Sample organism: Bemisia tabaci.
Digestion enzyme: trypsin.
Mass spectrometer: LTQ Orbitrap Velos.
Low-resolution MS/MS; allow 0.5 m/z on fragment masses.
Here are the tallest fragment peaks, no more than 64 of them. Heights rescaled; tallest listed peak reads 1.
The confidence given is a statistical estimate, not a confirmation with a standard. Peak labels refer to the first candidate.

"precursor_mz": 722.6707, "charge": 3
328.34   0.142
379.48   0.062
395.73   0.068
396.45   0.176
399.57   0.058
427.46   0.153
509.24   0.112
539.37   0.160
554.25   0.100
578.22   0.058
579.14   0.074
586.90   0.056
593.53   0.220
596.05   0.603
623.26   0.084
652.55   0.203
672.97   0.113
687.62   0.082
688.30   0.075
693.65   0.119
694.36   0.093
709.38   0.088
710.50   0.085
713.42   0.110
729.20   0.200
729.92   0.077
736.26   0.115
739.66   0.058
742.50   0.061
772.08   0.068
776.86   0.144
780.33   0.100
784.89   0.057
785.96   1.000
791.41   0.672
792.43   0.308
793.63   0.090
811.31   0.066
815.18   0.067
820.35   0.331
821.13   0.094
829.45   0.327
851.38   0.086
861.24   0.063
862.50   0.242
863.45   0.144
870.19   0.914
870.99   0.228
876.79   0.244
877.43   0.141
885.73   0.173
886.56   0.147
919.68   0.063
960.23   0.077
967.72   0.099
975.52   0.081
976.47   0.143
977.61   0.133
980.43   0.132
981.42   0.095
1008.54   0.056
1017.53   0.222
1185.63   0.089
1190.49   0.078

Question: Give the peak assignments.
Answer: 509.24 is y4; 596.05 is y5 +S; 709.38 is y6 +L; 780.33 is y7 +A; 976.47 is y17++; 742.50 is b7; 693.65 is b12++; 729.20 is b13++ +A; 785.96 is b14++ +L; 829.45 is b15++ +S; 885.73 is b16++ +I; 960.23 is b17++ +C(+45.99); 1017.53 is b18++ +N; 578.22 is y5-H2O; 579.14 is y5-NH3; 776.86 is b14-H2O++; 820.35 is b15-H2O++; 876.79 is b16-H2O++; 1008.54 is b18-H2O++

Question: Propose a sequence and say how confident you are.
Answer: ITADELVEEKEEALSIC(+45.99)NN (confidence 0.99)

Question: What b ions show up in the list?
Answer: b7, b12, b13, b14, b15, b16, b17 and b18.

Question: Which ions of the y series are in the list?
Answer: y4, y5, y6, y7 and y17.